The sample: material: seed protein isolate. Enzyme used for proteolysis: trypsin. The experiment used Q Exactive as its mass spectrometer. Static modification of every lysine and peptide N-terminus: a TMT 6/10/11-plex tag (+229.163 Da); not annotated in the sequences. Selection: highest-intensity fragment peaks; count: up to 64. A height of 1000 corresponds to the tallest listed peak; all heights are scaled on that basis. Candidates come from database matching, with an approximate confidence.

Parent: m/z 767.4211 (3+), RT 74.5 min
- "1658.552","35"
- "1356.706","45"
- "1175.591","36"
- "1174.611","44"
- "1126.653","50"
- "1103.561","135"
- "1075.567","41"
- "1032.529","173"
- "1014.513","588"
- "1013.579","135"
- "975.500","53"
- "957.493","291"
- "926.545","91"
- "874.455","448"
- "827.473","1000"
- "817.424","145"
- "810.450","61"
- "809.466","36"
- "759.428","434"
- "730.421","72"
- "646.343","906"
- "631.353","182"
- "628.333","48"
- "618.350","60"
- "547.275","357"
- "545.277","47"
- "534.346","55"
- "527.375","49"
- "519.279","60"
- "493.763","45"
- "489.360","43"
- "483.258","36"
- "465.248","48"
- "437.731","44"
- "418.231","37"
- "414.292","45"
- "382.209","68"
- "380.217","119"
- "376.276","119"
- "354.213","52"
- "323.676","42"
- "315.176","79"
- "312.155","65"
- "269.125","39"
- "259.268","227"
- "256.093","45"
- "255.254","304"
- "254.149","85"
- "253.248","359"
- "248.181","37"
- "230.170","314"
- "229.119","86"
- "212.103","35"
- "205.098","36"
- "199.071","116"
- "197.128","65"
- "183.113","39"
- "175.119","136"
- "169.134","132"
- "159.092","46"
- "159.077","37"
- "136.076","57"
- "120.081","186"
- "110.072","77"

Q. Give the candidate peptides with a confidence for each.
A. GMEVIDTGAALSVPVGGATLGR
Estimated probability: 0.99

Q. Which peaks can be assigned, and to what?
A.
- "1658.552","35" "unassigned"
- "1356.706","45" "b12-H2O"
- "1175.591","36" "unassigned"
- "1174.611","44" "unassigned"
- "1126.653","50" "y12"
- "1103.561","135" "b9"
- "1075.567","41" "a9"
- "1032.529","173" "b8"
- "1014.513","588" "b8-H2O"
- "1013.579","135" "y11"
- "975.500","53" "b7"
- "957.493","291" "b7-H2O"
- "926.545","91" "y10"
- "874.455","448" "b6"
- "827.473","1000" "y9"
- "817.424","145" "unassigned"
- "810.450","61" "y9-NH3"
- "809.466","36" "y9-H2O"
- "759.428","434" "b5"
- "730.421","72" "y8"
- "646.343","906" "b4"
- "631.353","182" "y7"
- "628.333","48" "b4-H2O"
- "618.350","60" "a4"
- "547.275","357" "b3"
- "545.277","47" "unassigned"
- "534.346","55" "unassigned"
- "527.375","49" "unassigned"
- "519.279","60" "a3"
- "493.763","45" "unassigned"
- "489.360","43" "unassigned"
- "483.258","36" "internal PVGGAT"
- "465.248","48" "unassigned"
- "437.731","44" "unassigned"
- "418.231","37" "b2"
- "414.292","45" "unassigned"
- "382.209","68" "internal PVGGA"
- "380.217","119" "unassigned"
- "376.276","119" "unassigned"
- "354.213","52" "unassigned"
- "323.676","42" "unassigned"
- "315.176","79" "unassigned"
- "312.155","65" "unassigned"
- "269.125","39" "unassigned"
- "259.268","227" "unassigned"
- "256.093","45" "unassigned"
- "255.254","304" "unassigned"
- "254.149","85" "internal PVG"
- "253.248","359" "unassigned"
- "248.181","37" "unassigned"
- "230.170","314" "whole tag"
- "229.119","86" "internal EV"
- "212.103","35" "unassigned"
- "205.098","36" "unassigned"
- "199.071","116" "unassigned"
- "197.128","65" "internal VP"
- "183.113","39" "unassigned"
- "175.119","136" "y1"
- "169.134","132" "internal VP-CO"
- "159.092","46" "unassigned"
- "159.077","37" "internal TG"
- "136.076","57" "unassigned"
- "120.081","186" "unassigned"
- "110.072","77" "unassigned"

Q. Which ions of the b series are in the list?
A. b2, b3, b4, b5, b6, b7, b8 and b9.